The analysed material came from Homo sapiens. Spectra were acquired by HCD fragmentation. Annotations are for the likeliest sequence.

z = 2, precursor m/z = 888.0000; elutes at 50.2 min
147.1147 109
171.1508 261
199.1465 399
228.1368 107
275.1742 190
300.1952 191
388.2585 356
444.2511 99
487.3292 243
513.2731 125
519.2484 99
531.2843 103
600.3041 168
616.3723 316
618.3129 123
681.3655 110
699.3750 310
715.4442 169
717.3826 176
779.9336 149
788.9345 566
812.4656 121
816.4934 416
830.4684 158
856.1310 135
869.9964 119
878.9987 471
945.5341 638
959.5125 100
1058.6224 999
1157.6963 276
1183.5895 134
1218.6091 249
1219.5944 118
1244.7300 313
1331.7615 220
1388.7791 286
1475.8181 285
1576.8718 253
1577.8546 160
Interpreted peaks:
mz,ion
1058.6224,y9
945.5341,y8
788.9345,y15 2+
878.9987,precursor-H2O 2+
816.4934,y7
199.1465,b2
388.2585,y3
616.3723,y5
1244.7300,y11
699.3750,b8-H2O
1388.7791,y13
1475.8181,y14
1157.6963,y10
171.1508,a2
1576.8718,y15
487.3292,y4
1331.7615,y12
300.1952,b3
275.1742,y2
717.3826,b8
715.4442,y6
600.3041,b7-H2O
830.4684,b9
779.9336,y15-H2O 2+
513.2731,b6-H2O
618.3129,b7
812.4656,b9-H2O
147.1147,y1
531.2843,b6
959.5125,b10
444.2511,b5
Assignment: VVTSGSSVLETVEVLQK
How sure: very strong
Next best: nothing close
Elemental formula: C77H135N19O28; Precursor mass error: +7.3 ppm; Explained intensity: 87%; Backbone bonds with an ion: 15 of 16; From protein: Uridine 5'-monophosphate synthase (UMPS, P11172); Neutral mass: 1773.985 Da; Order taken from the database: none